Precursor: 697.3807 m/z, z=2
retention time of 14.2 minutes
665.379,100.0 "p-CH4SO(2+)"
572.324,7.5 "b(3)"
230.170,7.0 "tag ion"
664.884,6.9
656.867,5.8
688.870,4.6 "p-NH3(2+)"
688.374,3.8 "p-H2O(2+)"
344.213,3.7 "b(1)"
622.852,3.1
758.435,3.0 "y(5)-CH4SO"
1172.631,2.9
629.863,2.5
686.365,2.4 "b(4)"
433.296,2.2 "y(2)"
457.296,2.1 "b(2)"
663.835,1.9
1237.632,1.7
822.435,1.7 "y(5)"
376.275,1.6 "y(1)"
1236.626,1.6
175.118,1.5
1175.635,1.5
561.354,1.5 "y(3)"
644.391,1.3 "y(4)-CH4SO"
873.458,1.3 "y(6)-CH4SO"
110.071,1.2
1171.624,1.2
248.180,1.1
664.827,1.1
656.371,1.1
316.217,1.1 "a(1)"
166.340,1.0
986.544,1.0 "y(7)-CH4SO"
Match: [TMT6plex]-NLN[Deamidated]NM[Oxidation]QGK[TMT6plex] - 0.99
PTMs: a TMT 6/10/11-plex tag on the N-terminus, deamidation on N3, oxidation on M5 and a TMT 6/10/11-plex tag on K8; Elemental formula: C52[13C]8H102N14[15N]2O19S; Calculated monoisotopic mass: 1392.7437 Da; Precursor mass error: +2.3 ppm; Explained intensity: 80%; Cleavages seen: 7 of 7; From protein: Uncharacterized protein (DQK91_02230, A0A6P1ZN31); Position in protein: 98-105; Organism: Oceanidesulfovibrio marinus; Observed mass: 1392.747 Da; Order taken from the database: none

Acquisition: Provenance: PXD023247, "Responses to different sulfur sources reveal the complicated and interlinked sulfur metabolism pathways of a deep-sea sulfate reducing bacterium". The sample was sourced from Oceanidesulfovibrio marinus. Conditions of this sample: run type: fraction series; strain: CS1; material: cells. Digest: trypsin. Recorded with HCD fragmentation (instrument: Q Exactive Plus).